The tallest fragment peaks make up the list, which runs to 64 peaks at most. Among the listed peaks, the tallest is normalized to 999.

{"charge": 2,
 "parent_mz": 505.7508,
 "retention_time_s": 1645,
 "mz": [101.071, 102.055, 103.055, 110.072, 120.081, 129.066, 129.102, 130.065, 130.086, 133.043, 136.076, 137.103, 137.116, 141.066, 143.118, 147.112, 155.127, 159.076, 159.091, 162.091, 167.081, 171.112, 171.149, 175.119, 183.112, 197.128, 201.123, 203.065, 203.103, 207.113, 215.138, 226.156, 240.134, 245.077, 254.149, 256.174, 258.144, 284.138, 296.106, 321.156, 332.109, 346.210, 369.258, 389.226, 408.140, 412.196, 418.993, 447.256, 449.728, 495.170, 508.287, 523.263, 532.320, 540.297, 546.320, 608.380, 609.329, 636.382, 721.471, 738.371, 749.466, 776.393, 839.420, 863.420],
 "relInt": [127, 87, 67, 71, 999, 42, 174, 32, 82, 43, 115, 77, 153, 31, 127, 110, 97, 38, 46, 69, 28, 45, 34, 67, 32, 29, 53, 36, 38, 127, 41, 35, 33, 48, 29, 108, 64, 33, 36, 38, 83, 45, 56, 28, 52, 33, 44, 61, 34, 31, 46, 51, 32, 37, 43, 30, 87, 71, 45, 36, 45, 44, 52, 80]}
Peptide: FSDEYLTK[+8.0142] (good)
Formula: C40[13C]6H67N7[15N]2O16; Theoretical neutral mass: 1009.4848 Da; Intensity explained: 44%; Cleavages seen: 6 of 7; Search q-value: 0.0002; Protein's organism: Homo sapiens; Observed mass: 1009.487 Da; Stretches of unproven order: D3-E4
Fragment matches: 155.127 [y1], 256.174 [y2], 369.258 [y3], 532.320 [y4], 776.393 [y6], 863.420 [y7], 137.116 [y1-18], 207.113 [a2], 332.109 [internal-SDE], 408.140 [internal-DEY], 495.170 [internal-SDEY], 102.055 [imm. E], 120.081 [imm. F], 136.076 [imm. Y]

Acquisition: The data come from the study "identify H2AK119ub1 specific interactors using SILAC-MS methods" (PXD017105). Species of origin: Homo sapiens. Protease: trypsin. The peptide ions were fragmented by HCD; the mass spectrometer was Q Exactive.